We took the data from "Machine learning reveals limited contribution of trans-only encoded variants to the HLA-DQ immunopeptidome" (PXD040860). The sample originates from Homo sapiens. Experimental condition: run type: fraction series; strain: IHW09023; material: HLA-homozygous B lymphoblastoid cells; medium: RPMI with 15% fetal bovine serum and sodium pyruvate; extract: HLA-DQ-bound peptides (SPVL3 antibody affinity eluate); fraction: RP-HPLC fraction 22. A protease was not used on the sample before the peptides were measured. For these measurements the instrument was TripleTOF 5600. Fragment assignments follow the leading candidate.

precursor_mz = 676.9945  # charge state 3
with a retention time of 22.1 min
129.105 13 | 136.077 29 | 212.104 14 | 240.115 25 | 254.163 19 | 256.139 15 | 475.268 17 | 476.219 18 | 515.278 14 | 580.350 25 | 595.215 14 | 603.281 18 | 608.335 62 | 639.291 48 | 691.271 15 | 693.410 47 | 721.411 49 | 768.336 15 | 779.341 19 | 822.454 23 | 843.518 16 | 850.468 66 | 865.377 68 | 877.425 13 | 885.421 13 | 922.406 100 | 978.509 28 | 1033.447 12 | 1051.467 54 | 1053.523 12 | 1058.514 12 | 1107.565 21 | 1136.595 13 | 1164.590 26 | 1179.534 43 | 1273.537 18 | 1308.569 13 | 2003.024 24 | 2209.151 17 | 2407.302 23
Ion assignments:
476.219 → y(3)
639.291 → y(4)
768.336 → y(5)
865.377 → y(6)
922.406 → y(7)
1051.467 → y(8)
1179.534 → y(9)
1308.569 → y(10)
254.163 → b(2)
608.335 → b(5)
721.411 → b(6)
850.468 → b(7)
978.509 → b(8)
1107.565 → b(9)
1164.590 → b(10)
1033.447 → y(8)-H2O
1136.595 → a(10)
691.271 → internal-PEYWD
136.077 → Y immonium
Best candidate: PRAPWIEQEGPEYWDR
Assignment confidence: 0.99
Other candidates: none in contention
Molecular formula: C93H129N25O27
Calculated monoisotopic mass: 2027.9490 Da
Precursor error: +6.3 ppm
Intensity explained: 64%
Bonds covered: 10 of 15
Protein: HLA class I histocompatibility antigen, B alpha chain (HLA-B, P01889)
Residues: 71-86
Taxon: Homo sapiens
Order not fixed by the main ion series: P1-R2, A3-W5, W14-R16